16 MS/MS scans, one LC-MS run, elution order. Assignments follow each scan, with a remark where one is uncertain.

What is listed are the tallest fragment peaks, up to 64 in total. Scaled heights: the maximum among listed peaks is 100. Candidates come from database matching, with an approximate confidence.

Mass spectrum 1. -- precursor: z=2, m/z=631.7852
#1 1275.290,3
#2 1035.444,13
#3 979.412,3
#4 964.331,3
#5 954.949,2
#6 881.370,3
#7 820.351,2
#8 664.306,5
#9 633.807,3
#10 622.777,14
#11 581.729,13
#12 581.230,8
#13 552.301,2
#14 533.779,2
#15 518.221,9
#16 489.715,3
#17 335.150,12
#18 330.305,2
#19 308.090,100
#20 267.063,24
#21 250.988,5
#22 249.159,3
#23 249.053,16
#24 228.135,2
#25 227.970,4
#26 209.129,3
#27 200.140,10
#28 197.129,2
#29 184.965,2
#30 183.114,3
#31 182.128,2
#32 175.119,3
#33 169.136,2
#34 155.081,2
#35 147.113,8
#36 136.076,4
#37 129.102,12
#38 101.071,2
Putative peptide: QVGPGC(+57.02)TLDC(+57.02)R [95%]
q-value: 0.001; Species: Ixodes scapularis; Observed mass: 1261.556 Da
Ions assigned:
y1 175.119
y2 335.150
y5 664.306
y7 881.370
y8^2 489.715
y9 1035.444
y9^2 518.221
b2 228.135
a1 101.071
a2 200.140
prec-H2O^2 622.777

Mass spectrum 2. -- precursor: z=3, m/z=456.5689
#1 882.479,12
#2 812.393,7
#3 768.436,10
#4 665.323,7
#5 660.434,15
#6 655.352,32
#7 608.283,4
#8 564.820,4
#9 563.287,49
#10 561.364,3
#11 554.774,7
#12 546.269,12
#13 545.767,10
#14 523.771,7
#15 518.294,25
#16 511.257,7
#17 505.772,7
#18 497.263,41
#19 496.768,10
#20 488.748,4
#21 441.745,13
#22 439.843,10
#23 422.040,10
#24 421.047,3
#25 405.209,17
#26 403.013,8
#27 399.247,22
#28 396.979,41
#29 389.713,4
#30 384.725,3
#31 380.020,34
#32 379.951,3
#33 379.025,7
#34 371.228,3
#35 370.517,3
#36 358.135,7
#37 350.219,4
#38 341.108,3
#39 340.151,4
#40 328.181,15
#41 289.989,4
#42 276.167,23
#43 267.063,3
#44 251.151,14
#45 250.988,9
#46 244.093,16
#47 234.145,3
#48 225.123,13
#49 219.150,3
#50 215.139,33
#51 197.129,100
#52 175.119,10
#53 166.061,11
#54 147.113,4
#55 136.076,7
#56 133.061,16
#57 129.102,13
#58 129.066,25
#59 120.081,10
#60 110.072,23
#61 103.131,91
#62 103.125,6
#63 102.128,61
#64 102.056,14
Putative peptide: EIDQNLHIETR [99%]
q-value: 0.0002; Observed mass: 1366.685 Da
Ions assigned:
y1 175.119
y2 276.167
y3 405.209
y4 518.294
y5 655.352
y5^2 328.181
y6 768.436
y6^2 384.725
y7 882.479
y7^2 441.745
y8^2 505.772
y9^2 563.287
y8-H2O^2 496.768
y8-NH3^2 497.263
y9-NH3^2 554.774
b2-H2O 225.123
b3-H2O 340.151
a1 102.056
a2 215.139
internal-DQN 358.135
imm(H) 110.072

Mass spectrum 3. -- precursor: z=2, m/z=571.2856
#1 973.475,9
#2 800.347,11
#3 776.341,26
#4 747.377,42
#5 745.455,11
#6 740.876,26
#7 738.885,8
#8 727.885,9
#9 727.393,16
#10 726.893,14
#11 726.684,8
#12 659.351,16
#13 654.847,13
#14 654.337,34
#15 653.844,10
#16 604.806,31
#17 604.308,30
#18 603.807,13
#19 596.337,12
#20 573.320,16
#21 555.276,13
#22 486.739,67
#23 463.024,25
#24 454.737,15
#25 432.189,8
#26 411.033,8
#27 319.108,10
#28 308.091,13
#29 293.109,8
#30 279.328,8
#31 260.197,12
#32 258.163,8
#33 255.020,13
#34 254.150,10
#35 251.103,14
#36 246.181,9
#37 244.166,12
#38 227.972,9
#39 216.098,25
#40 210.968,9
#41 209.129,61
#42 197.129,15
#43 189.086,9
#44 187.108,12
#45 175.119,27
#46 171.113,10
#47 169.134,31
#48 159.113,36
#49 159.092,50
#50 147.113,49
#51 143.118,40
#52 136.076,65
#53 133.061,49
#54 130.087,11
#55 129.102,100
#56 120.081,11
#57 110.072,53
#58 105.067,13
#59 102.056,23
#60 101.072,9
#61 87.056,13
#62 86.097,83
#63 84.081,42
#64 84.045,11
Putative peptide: unidentified
Observed mass: 1140.557 Da

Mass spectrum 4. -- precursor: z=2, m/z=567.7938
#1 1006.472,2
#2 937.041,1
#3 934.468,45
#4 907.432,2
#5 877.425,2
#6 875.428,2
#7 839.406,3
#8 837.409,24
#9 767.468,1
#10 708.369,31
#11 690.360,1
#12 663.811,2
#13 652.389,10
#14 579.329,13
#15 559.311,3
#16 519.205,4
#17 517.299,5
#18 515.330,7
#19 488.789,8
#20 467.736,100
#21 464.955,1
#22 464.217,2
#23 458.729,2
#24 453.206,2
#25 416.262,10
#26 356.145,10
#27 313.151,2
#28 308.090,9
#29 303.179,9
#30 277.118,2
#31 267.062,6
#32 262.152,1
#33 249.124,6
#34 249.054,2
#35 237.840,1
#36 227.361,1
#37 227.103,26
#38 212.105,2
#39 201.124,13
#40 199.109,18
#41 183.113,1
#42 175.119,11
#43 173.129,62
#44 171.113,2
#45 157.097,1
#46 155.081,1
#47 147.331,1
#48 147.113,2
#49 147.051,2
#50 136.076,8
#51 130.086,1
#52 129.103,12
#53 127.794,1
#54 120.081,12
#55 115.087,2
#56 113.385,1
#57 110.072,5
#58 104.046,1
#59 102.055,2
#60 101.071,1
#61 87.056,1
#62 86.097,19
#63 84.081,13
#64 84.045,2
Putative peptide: no reliable match
Observed mass: 1133.573 Da

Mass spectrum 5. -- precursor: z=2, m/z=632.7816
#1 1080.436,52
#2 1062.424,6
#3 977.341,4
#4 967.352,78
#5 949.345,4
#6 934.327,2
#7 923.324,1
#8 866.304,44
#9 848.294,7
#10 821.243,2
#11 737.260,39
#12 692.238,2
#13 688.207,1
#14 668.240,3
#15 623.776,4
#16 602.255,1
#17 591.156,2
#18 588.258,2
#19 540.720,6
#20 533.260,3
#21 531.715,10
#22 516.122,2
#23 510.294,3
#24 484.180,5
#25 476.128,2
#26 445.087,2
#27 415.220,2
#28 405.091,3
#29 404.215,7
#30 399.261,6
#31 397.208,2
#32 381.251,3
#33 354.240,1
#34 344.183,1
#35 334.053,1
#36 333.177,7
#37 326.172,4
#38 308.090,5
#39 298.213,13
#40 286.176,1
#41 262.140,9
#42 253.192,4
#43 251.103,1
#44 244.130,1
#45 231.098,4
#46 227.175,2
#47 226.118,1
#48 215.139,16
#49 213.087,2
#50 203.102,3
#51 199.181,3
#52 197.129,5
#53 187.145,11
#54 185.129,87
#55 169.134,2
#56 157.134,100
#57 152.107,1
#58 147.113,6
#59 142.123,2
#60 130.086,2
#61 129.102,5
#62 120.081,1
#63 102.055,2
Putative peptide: no confident match
Observed mass: 1263.549 Da

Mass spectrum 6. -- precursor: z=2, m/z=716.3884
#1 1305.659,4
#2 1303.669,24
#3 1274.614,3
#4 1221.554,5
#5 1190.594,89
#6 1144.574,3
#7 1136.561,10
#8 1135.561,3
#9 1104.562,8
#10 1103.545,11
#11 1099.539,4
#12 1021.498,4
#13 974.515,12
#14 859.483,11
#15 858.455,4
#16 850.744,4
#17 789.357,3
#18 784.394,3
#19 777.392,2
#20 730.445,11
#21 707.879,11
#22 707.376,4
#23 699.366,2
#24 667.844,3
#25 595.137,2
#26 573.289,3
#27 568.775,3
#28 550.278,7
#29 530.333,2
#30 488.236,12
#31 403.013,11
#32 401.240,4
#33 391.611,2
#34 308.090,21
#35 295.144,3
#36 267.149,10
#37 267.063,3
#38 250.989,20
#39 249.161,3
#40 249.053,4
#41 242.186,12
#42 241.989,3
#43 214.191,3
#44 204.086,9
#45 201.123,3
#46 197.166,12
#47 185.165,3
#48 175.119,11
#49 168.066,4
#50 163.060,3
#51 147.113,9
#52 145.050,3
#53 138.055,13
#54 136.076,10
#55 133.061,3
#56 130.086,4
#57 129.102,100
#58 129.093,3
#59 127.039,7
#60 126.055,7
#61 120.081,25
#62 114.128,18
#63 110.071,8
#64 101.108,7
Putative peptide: KISEDESIEILR [99%]
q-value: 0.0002; Species: Ixodes scapularis; Observed mass: 1430.762 Da
Ions assigned:
y1 175.119
y4 530.333
y6 730.445
y7 859.483
y8 974.515
y9 1103.545
y10 1190.594
y11 1303.669
b2 242.186
b5 573.289
b7 789.357
b10 1144.574
a1 101.108
a2 214.191
prec-H2O^2 707.376
prec-NH3^2 707.879

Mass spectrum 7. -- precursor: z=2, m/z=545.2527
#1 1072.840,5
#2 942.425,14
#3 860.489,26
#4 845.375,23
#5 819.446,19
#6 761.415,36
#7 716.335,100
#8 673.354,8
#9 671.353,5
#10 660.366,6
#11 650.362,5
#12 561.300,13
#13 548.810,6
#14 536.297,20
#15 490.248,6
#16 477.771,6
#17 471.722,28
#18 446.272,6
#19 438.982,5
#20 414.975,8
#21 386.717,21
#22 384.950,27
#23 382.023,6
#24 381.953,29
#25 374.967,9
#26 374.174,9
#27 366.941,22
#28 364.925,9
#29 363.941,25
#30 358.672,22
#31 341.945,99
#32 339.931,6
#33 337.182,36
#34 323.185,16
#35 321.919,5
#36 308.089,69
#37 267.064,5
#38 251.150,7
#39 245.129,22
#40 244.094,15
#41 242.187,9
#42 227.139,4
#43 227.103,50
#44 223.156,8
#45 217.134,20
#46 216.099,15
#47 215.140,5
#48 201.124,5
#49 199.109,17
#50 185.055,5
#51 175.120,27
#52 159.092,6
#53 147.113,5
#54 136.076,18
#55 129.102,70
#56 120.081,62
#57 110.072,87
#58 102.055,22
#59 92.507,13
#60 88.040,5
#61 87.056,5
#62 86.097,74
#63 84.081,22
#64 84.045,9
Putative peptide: no confident match
Observed mass: 1088.491 Da

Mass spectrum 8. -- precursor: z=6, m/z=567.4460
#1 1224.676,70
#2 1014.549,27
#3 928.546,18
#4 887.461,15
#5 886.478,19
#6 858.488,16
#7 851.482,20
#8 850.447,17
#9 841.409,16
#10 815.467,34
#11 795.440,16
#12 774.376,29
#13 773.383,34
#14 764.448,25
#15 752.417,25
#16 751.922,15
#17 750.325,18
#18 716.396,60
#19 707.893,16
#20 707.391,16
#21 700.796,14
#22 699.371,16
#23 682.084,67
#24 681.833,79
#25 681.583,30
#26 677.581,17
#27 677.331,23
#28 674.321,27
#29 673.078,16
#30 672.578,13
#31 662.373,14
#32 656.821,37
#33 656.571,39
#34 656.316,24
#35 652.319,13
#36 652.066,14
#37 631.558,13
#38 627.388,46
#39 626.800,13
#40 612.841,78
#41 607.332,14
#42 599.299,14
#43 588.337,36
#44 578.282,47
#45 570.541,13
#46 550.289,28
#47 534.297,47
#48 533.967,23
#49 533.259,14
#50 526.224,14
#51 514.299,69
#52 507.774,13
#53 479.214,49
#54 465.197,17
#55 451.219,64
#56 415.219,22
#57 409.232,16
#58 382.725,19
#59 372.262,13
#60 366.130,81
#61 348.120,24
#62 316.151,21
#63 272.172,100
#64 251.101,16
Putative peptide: no peptide assigned
Observed mass: 3398.632 Da

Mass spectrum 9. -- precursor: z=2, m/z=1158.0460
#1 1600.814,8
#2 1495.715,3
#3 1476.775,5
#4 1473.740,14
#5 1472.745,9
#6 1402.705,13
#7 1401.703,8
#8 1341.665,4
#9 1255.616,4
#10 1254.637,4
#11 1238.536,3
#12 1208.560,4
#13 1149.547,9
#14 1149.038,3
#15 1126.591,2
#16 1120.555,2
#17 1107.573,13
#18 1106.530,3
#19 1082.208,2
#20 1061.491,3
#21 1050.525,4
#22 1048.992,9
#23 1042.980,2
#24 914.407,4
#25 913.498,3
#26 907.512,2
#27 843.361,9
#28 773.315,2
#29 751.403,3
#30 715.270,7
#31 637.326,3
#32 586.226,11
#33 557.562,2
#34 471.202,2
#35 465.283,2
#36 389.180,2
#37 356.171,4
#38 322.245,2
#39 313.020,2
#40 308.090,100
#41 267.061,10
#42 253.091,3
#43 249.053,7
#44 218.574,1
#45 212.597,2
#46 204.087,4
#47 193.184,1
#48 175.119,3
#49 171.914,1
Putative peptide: AFHDDEKAFFGHYLYEVAR [99%]
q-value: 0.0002; Species: Oryctolagus cuniculus; Observed mass: 2314.077 Da
Ions assigned:
y1 175.119
y5 637.326
y8 1050.525
y9 1107.573
y10 1254.637
y11 1401.703
y12 1472.745
y13 1600.814
y17^2 1048.992
b3 356.171
b4 471.202
b5 586.226
b6 715.270
b7 843.361
b8 914.407
b10 1208.560
prec-H2O^2 1149.038
prec-NH3^2 1149.547
y11 isotope 1402.705
y12 isotope 1473.740

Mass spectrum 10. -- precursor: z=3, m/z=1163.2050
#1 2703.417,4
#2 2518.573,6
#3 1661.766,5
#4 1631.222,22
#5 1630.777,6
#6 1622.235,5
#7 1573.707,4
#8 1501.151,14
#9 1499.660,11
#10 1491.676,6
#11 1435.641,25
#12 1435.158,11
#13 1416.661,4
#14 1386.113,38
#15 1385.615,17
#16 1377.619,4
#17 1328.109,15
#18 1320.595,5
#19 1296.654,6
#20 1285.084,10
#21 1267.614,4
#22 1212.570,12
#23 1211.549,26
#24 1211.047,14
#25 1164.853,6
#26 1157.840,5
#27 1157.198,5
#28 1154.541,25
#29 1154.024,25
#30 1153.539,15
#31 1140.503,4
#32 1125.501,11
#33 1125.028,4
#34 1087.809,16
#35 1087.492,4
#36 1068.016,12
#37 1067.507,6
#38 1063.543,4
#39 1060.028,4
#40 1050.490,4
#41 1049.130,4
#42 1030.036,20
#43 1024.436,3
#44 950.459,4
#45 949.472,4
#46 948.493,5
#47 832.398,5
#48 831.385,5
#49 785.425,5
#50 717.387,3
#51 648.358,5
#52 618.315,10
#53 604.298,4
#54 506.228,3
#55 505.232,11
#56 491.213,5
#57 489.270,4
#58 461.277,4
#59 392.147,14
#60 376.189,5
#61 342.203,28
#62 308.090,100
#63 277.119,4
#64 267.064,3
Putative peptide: not identified
Observed mass: 3486.593 Da

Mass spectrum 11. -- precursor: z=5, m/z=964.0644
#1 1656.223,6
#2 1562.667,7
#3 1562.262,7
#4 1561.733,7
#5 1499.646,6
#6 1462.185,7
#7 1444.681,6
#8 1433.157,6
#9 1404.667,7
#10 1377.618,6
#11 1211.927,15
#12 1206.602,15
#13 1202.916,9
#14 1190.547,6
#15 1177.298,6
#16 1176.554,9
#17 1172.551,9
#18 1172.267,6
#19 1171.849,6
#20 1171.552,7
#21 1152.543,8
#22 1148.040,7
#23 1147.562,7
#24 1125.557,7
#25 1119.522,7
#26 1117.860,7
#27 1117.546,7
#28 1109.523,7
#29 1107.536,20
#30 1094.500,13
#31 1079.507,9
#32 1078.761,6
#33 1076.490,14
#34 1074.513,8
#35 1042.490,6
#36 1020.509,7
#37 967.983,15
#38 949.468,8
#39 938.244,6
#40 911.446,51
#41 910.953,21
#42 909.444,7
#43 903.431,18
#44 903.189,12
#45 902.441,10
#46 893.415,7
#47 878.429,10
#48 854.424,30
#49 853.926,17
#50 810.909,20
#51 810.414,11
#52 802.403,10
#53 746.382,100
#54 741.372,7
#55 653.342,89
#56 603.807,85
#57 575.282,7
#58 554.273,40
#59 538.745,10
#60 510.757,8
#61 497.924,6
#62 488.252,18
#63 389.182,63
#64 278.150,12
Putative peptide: unidentified
Observed mass: 4815.286 Da

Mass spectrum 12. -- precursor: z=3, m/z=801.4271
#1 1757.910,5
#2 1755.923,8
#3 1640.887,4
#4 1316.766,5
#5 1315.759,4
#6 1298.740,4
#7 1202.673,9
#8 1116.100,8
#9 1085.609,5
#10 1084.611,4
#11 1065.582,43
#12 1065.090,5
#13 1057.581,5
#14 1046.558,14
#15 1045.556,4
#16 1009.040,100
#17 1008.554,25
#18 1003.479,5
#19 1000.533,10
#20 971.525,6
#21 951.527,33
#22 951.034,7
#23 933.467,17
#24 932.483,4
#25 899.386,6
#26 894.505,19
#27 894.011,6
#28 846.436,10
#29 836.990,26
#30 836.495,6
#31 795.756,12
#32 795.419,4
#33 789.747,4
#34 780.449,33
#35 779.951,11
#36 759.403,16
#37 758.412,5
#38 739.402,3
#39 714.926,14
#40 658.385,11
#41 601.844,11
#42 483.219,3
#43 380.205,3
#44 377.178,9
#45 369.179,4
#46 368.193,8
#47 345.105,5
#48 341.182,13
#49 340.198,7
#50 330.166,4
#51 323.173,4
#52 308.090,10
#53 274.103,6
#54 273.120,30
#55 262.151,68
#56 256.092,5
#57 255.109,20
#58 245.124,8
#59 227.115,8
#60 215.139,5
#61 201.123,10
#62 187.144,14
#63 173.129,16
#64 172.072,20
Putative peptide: unidentified
Observed mass: 2401.259 Da

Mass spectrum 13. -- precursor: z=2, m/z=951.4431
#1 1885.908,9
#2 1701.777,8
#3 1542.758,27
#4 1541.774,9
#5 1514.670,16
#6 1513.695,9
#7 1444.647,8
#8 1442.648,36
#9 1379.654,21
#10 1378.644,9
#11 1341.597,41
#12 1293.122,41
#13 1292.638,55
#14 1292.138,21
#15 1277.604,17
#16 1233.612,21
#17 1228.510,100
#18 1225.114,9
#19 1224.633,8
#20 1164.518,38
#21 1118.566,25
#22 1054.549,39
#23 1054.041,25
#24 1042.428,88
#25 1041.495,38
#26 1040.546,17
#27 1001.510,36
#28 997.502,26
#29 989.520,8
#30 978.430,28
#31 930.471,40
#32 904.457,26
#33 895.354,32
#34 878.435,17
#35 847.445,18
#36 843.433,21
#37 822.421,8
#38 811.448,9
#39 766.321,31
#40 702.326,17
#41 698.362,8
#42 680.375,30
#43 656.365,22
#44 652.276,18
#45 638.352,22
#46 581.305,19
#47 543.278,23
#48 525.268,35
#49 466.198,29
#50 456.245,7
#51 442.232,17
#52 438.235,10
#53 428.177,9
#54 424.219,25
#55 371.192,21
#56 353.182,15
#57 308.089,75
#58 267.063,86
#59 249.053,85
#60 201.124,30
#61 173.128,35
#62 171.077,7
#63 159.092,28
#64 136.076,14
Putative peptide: no reliable match
Observed mass: 1900.872 Da

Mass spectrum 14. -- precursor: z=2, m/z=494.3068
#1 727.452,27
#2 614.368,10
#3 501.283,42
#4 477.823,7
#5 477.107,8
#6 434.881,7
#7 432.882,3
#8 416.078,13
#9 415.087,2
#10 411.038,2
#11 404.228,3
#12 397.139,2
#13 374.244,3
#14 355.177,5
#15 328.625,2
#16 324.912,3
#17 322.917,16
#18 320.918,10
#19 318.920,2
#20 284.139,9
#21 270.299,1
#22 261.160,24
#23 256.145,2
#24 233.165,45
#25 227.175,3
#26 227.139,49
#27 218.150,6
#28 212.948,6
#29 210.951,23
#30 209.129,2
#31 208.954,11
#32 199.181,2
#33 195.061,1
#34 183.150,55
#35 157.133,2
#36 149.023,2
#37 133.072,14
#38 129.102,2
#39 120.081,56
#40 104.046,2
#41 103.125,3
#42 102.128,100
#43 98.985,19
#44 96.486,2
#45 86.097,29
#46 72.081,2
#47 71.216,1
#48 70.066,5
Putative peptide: FLLLPWAK [80%]
Observed mass: 986.599 Da
Ions assigned:
y2 218.150
y3 404.228
y4 501.283
y5 614.368
y6 727.452
b2 261.160
b3 374.244
y1-H2O 129.102
a2 233.165
internal-PWA 355.177
imm(P) 70.066
imm(L/I) 86.097
imm(F) 120.081

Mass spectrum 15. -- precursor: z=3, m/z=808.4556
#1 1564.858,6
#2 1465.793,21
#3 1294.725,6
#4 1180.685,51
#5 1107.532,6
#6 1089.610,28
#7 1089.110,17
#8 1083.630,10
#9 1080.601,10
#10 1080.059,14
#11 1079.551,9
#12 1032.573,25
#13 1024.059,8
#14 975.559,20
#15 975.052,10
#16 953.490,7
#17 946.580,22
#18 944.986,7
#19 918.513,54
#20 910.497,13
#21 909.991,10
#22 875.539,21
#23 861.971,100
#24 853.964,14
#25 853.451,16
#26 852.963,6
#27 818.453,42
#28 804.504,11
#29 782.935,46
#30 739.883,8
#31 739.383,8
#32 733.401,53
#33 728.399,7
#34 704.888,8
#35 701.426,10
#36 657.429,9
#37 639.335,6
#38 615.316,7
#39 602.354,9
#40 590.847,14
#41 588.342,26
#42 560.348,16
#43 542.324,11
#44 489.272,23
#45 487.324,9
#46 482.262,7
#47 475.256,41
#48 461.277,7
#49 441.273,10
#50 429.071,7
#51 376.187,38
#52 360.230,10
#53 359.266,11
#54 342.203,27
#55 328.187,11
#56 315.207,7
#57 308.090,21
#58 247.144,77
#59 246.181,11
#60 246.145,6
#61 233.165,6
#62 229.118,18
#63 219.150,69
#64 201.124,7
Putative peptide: VFLDLLSAVGNNPHAAFGLQLVK [99%]
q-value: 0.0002; Observed mass: 2422.345 Da
Ions assigned:
y2 246.181
y3 359.266
y4 487.324
y6 657.429
y7 804.504
y8 875.539
y9 946.580
y10 1083.630
y10^2 542.324
y11 1180.685
y11^2 590.847
y12 1294.725
y13^2 704.888
y14 1465.793
y14^2 733.401
y15 1564.858
y15^2 782.935
y16^2 818.453
y17^2 861.971
y18^2 918.513
y19^2 975.052
y20^2 1032.573
y21^2 1089.110
b2 247.144
b3 360.230
b4 475.256
b5 588.342
b6 701.426
y17-H2O^2 852.963
y17-NH3^2 853.451
y18-NH3^2 909.991
a2 219.150
a5 560.348
internal-LS 201.124
internal-LD 229.118
internal-LDL 342.203
internal-FLD 376.187
internal-FLDL 489.272
y18-NH3^2 isotope 910.497
y19^2 isotope 975.559
y21^2 isotope 1089.610

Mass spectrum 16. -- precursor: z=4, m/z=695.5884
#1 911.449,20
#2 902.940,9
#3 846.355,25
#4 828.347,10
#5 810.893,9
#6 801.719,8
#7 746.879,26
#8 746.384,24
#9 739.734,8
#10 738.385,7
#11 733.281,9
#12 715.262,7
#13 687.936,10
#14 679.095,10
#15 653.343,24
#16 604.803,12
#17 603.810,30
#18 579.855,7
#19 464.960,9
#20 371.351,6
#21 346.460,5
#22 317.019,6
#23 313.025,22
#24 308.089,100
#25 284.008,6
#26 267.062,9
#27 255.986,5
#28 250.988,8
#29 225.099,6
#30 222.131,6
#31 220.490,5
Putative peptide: none found
Observed mass: 2778.324 Da

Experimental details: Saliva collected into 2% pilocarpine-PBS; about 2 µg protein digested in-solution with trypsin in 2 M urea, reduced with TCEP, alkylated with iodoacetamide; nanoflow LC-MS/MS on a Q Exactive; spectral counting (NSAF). Experimental condition: organism: Ixodes scapularis; material: saliva. The peptides come from proteins digested with trypsin. The experiment used Q Exactive as its mass spectrometer.